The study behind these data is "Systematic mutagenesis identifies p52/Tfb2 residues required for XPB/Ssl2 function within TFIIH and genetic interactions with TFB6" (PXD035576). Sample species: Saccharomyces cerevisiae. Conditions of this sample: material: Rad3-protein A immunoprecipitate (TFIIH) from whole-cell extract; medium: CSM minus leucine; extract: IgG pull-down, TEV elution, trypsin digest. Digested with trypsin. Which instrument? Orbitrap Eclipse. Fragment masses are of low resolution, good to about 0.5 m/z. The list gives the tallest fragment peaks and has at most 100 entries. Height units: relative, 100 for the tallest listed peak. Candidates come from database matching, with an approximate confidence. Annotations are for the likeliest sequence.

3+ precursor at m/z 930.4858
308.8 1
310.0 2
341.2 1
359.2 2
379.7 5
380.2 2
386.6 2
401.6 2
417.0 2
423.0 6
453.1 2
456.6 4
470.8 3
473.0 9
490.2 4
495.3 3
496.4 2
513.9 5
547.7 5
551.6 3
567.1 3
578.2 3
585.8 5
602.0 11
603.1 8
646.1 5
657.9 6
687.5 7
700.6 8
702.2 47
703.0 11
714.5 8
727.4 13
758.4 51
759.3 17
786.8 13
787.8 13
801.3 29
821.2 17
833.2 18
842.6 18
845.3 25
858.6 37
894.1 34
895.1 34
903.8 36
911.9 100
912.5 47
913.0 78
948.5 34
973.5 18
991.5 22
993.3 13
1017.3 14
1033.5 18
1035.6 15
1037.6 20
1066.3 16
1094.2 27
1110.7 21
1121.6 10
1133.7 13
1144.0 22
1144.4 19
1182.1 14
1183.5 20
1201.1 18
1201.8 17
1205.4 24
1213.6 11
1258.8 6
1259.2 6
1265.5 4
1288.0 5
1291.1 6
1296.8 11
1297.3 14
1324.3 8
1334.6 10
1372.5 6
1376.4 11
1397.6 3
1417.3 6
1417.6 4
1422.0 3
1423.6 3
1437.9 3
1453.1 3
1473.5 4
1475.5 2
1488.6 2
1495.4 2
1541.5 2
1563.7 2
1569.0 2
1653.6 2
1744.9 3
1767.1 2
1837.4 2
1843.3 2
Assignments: no ion series assigned
Top hit: no peptide assigned
Neutral mass: 2788.436 Da